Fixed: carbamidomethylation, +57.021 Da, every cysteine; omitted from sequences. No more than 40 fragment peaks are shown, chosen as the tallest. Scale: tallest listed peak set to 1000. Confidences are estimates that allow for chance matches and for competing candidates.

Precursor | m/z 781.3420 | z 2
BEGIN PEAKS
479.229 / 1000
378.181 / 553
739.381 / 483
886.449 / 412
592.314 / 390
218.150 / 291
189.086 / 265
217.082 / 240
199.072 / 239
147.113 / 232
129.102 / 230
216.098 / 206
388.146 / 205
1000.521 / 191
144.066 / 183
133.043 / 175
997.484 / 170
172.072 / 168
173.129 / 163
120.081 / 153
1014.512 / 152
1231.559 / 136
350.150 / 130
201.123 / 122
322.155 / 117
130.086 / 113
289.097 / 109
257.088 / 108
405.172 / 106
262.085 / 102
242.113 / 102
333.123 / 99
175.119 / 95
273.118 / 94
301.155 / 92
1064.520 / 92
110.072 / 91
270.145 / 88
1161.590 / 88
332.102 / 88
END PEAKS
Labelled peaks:
- y1, 147.113
- y2, 218.150
- y3, 378.181
- y4, 479.229
- y5, 592.314
- y6, 739.381
- y7, 886.449
- y8, 1014.512
- y10, 1231.559
- b2, 217.082
- b4, 388.146
- y1-H2O, 129.102
- y1-NH3, 130.086
- y2-NH3, 201.123
- y8-NH3, 997.484
- b2-H2O, 199.072
- a2, 189.086
- int(NG), 172.072
- int(TN), 216.098
- int(TC), 262.085
- int(TNG), 273.118
- int(CQ), 289.097
- int(NGC), 332.102
- int(TCA), 333.123
- imm. F, 120.081
- imm. C(cam), 133.043
Leading candidate: DTNGCQFFITCAK, probability 99%
Modifications: only the fixed ones | Elemental formula: C66H100N18O22S2 | Precursor error: -0.4 ppm | Order not fixed by the main ion series: D1-T2

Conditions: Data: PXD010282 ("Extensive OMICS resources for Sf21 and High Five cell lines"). Species listed for the study: Spodoptera frugiperda and Trichoplusia ni. Recorded for this sample: strain: Sf21; material: cells; extract: tryptic peptides, high pH reversed-phase prefractionated; method: MaxQuant Andromeda peak list, HCD FTMS. The enzyme used for digestion was trypsin. Where isotope peaks gave a fragment's charge, it was converted to its singly charged m/z.